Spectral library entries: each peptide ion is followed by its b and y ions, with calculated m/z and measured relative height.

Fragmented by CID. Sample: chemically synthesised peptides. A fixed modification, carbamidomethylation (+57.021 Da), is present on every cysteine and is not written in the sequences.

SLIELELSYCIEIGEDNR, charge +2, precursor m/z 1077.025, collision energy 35
404.189 14 y3
443.250 9 b4
533.231 14 y4
553.251 7 y9^2+
556.334 16 b5
590.253 88 y5
634.782 9 y10^2+
678.298 16 y11^2+
685.377 19 b6
703.337 67 y6
734.840 7 y12^2+
798.461 23 b7
799.362 16 y13^2+
832.380 72 y7
855.904 30 y14^2+
885.493 40 b8
945.464 88 y8
976.967 30 y16^2+
1033.509 63 y17^2+
1048.556 100 b9
1105.494 58 y9
1208.587 26 b10
1268.558 49 y10
1321.671 23 b11
1355.590 65 y11
1450.713 44 b12
1468.674 28 y12
1563.797 42 b13
1597.716 14 y13
1620.819 21 b14
1710.800 9 y14
1749.862 12 b15
1864.888 7 b16
1978.931 7 b17

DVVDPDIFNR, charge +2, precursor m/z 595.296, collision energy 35
175.119 3 y1
215.103 17 b2
289.162 3 y2
314.171 13 b3
381.201 24 y6^2+
429.198 41 b4
436.230 15 y3
438.714 6 y7^2+
488.248 29 y8^2+
526.251 5 b5
537.783 31 y9^2+
549.314 9 y4
641.278 5 b6
664.341 7 y5
754.362 12 b7
761.394 100 y6
876.421 62 y7
901.430 4 b8
975.489 35 y8
1015.473 5 b9

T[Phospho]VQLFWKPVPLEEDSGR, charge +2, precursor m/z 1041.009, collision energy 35
319.172 15 y3
409.148 3 b3
434.199 6 y4
522.232 2 b4
540.768 8 b8^2+
563.242 9 y5
613.822 6 y11^2+
669.301 2 b5
692.285 3 y6
695.370 2 b11^2+
706.862 6 y12^2+
759.891 14 b12^2+
780.396 7 y13^2+
805.369 1 y7
824.413 3 b13^2+
836.938 32 y14^2+
855.380 10 b6
881.926 3 b14^2+
900.968 19 y15^2+
902.421 37 y8
925.442 8 b15^2+
950.502 42 y16^2+
953.953 2 b16^2+
983.475 100 b7
1001.490 25 y9
1080.528 5 b8
1098.543 74 y10
1179.596 9 b9
1226.638 22 y11
1276.649 3 b10
1389.733 2 b11
1412.717 15 y12
1518.776 2 b12
1559.785 8 y13
1647.818 1 b13
1672.869 2 y14
1762.845 1 b14

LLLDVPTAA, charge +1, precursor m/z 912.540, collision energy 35
359.193 91 y4
455.286 6 b4
458.261 7 y5
554.355 65 b5
573.288 3 y6
651.408 4 b6
686.372 7 y7
752.455 10 b7
823.492 100 b8

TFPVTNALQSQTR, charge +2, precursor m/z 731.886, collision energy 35
404.225 1 y3
491.257 7 y4
607.828 100 y11^2+
619.316 5 y5
681.362 1 y12^2+
803.437 2 y7
917.480 3 y8
972.515 2 b9
1018.528 5 y9
1214.649 5 y11

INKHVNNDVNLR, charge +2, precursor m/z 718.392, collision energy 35
228.134 5 b2
288.203 2 y2
356.229 12 b3
365.696 3 y6^2+
402.246 4 y3
410.725 2 b7^2+
472.251 3 y8^2+
493.288 2 b4
501.314 33 y4
540.781 42 y9^2+
574.794 9 b10^2+
592.357 24 b5
604.828 51 y10^2+
616.341 19 y5
631.336 3 b11^2+
661.850 37 y11^2+
706.399 9 b6
730.384 4 y6
820.442 2 b7
844.427 64 y7
935.469 20 b8
943.496 55 y8
1034.538 5 b9
1080.554 100 y9
1208.649 5 y10
1261.665 6 b11

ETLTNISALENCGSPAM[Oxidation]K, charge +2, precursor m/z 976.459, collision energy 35
294.148 2 y2
445.229 1 b4
462.238 41 y4
549.270 7 y5
559.272 2 b5
606.292 11 y6
672.356 12 b6
759.388 5 b7
766.322 17 y7
804.871 6 y15^2+
830.425 8 b8
861.413 6 y16^2+
880.365 41 y8
943.509 13 b9
1009.408 50 y9
1072.552 11 b10
1122.492 42 y10
1186.595 5 b11
1193.529 32 y11
1280.561 100 y12
1346.626 7 b12
1393.645 14 y13
1403.647 5 b13
1490.679 29 b14
1507.688 11 y14
1608.736 3 y15
1658.769 4 b16
1805.804 3 b17

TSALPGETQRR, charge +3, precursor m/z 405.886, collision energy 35
189.087 9 b2
260.124 3 b3
345.188 2 y5^2+
373.208 4 b4
422.225 34 y7^2+
478.767 18 y8^2+
514.286 100 y9^2+
557.802 15 y10^2+

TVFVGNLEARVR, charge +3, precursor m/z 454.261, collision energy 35
201.123 37 b2
348.192 7 b3
429.251 3 y7^2+
457.762 3 y8^2+
507.296 27 y9^2+
580.830 100 y10^2+
630.368 3 y5

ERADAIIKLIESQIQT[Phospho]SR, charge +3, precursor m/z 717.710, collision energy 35
236.611 2 b4^2+
262.151 35 y2
272.130 8 b5^2+
286.151 4 b2
328.672 6 b6^2+
342.657 16 y5^2+
357.188 7 b3
385.214 7 b7^2+
406.687 5 y6^2+
443.165 5 y3
449.261 7 b8^2+
472.215 15 b4
505.803 38 b9^2+
514.724 7 y8^2+
543.252 18 b5
562.345 32 b10^2+
571.224 27 y4
627.808 94 y10^2+
656.336 50 b6
670.383 27 b12^2+
684.308 49 y5
691.856 38 y11^2+
734.412 16 b13^2+
748.398 13 y12^2+
769.420 100 b7
790.954 57 b14^2+
804.940 13 y13^2+
812.366 12 y6
840.458 12 y14^2+
854.983 23 b15^2+
897.515 98 b8
897.972 23 y15^2+
899.398 50 y7
933.490 15 y16^2+
945.490 11 b16^2+
989.006 9 b17^2+
1010.599 25 b9
1011.541 12 y17^2+
1028.441 21 y8
1123.683 4 b10
1141.525 16 y9
1252.726 2 b11
1254.609 10 y10